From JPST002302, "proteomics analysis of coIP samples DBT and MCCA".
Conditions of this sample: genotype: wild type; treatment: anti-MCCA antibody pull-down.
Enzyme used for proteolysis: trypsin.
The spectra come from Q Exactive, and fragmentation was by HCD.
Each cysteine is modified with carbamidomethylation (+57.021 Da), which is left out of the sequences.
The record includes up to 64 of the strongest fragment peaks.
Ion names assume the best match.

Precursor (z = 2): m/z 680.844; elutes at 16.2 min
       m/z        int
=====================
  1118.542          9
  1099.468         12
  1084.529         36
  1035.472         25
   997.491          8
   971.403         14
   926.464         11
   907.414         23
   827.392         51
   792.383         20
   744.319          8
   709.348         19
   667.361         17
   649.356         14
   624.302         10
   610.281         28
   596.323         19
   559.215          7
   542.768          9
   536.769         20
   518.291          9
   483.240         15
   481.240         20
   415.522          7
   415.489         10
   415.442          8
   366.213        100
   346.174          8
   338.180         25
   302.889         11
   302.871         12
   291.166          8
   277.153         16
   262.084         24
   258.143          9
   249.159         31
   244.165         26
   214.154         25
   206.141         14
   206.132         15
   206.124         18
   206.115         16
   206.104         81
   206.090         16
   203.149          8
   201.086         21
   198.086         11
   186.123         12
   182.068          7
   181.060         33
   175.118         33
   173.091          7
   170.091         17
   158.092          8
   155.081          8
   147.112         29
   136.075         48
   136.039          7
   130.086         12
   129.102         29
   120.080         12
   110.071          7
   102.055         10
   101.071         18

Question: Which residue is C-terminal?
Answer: That is arginine (R).

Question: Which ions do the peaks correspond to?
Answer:
827.39: y7
136.08: Imm-Y
1084.53: y10
175.12: y1
249.16: a2
596.32: y5
667.36: y6
277.15: b2
483.24: y4
926.46: y8
624.30: y11(2+)
258.14: internal SAV
542.77: y10(2+)
997.49: y9
346.17: b3-H2O
158.09: y1-NH3
110.07: Imm-H

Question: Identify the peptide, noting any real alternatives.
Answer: LYSAVCALGNHR, 99%

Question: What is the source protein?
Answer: Ryanodine receptor 2 (Ryr2, E9Q401), residues 1661 to 1672.